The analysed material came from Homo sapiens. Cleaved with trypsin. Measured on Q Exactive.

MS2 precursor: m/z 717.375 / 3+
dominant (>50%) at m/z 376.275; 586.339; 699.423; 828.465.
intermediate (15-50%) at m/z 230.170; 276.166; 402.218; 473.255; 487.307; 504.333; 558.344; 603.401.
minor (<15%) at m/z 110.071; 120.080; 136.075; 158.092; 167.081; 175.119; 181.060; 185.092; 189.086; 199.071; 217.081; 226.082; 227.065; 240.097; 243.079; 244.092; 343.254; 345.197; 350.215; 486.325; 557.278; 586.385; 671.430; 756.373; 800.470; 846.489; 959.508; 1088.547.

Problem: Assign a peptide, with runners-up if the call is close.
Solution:
1. (tmt)-GDALIEMESEQDVQK(tmt): 99%

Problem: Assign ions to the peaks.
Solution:
586.339  b4
828.465  b6
376.275  y1
699.423  b5
230.170  whole tag
504.333  y2
473.255  b3
402.218  b2
603.401  y3
487.307  y2-NH3
558.344  a4
199.071  int(ES-H2O)
800.470  a6
959.508  b7
244.092  int(QD)
217.081  int(ES)
671.430  a5
189.086  int(ES-CO)
1088.547  b8
486.325  y2-H2O
846.489  y5